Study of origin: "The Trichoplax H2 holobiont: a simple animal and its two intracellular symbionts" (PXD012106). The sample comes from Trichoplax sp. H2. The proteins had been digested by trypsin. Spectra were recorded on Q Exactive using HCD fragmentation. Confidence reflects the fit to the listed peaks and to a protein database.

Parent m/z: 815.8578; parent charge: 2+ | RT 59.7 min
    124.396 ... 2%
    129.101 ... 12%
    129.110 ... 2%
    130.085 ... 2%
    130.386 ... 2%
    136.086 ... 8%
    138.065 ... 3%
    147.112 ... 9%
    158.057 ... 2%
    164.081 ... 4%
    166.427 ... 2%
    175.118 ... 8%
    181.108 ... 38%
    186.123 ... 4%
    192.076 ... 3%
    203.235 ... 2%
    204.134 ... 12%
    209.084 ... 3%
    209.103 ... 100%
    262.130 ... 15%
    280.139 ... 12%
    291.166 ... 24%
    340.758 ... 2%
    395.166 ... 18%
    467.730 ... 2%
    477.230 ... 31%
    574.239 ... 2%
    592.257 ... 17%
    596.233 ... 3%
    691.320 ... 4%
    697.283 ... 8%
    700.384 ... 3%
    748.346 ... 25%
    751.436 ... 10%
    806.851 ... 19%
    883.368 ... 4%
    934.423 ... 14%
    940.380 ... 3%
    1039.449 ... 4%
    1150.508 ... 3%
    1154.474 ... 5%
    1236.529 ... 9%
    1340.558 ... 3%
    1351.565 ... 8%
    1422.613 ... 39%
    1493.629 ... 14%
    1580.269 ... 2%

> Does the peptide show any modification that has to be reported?
No, none.

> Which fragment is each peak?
{"129.101": "y1-H2O", "130.085": "y1-NH3", "147.112": "y1", "181.108": "a2", "186.123": "y2-H2O", "204.134": "y2", "209.103": "b2", "262.130": "b3-H2O", "280.139": "b3", "291.166": "y3", "395.166": "b4", "477.230": "y5", "574.239": "y6-H2O", "592.257": "y6", "596.233": "b6", "691.320": "y7", "697.283": "b7", "748.346": "y8", "806.851": "parent-H2O++", "883.368": "b8", "934.423": "y9", "940.380": "b9", "1039.449": "b10", "1154.474": "b11", "1236.529": "y12", "1340.558": "b13", "1351.565": "y13", "1422.613": "y14", "1493.629": "y15"}

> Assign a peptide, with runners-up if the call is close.
1. HAADSNTWGVDGESGK (0.99)

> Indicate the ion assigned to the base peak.
That's b2 at m/z 209.103, in other words the first 2 residues (HA), charge 1+.

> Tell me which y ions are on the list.
y1, y2, y3, y5, y6, y7, y8, y9, y12, y13, y14 and y15.

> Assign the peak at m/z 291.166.
The peak at m/z 291.166 is y3: the last 3 residues (SGK), charge 1+.

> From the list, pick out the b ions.
b2, b3, b4, b6, b7, b8, b9, b10, b11 and b13.